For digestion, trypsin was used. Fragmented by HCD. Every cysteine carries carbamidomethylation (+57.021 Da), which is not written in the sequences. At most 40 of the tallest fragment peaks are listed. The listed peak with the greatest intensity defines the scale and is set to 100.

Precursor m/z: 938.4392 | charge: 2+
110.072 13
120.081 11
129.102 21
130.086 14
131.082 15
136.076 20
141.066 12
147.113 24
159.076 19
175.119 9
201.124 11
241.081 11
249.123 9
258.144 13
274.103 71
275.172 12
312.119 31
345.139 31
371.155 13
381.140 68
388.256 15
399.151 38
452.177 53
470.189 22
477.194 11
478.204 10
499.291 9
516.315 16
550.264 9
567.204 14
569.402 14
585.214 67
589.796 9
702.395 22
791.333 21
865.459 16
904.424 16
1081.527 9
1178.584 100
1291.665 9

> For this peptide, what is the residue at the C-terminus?
Lysine, symbol K.

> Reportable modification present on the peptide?
Yes, list cyclisation to pyroglutamate on the N-terminus.

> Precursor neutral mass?
1874.864 Da, i.e. (m/z − 1.00728) × 2.

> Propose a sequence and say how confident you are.
(pyro)-QEASADLPSEYWQIQK
Estimated probability: 0.99

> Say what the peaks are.
- 1178.58: y_9
- 274.10: int SAD
- 381.14: b_4-18
- 585.21: b_6
- 452.18: b_5-18
- 399.15: b_4
- 312.12: b_3
- 345.14: int ASAD
- 147.11: y_1
- 702.40: y_5
- 470.19: b_5
- 791.33: int PSEYWQ
- 129.10: y_1-18
- 136.08: immonium Y
- 159.08: int AS
- 865.46: y_6
- 516.32: y_4
- 388.26: y_3
- 131.08: int AS-28
- 130.09: y_1-17
- 567.20: b_6-18
- 258.14: y_2-17
- 371.16: a_4
- 275.17: y_2
- 141.07: int AS-18
- 241.08: b_2
- 1081.53: y_8
- 1291.67: y_10
- 499.29: y_4-17
- 589.80: y_9^2